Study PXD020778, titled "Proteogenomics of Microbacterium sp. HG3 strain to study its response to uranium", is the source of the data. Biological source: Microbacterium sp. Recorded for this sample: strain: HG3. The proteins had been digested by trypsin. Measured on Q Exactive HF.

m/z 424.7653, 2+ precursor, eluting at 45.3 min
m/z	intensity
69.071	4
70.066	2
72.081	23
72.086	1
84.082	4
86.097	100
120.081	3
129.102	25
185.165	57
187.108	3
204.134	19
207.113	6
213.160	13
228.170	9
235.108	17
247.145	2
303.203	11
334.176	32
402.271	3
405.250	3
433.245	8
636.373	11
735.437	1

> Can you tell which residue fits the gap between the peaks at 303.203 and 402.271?
The peaks are 99.068 apart, matching valine (V) with residue mass 99.068.

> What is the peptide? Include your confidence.
IVSFVVKG (99%)

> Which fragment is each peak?
72.081: imm. V | 84.082: imm. K-NH3 | 86.097: imm. L/I | 120.081: imm. F | 185.165: a2+ | 187.108: y2-NH3+ | 204.134: y2+ | 207.113: internal-SF-CO | 213.160: b2+ | 228.170: internal-VK | 235.108: internal-SF | 247.145: internal-FV | 303.203: y3+ | 334.176: internal-VSF | 402.271: y4+ | 433.245: internal-VSFV | 636.373: y6+ | 735.437: y7+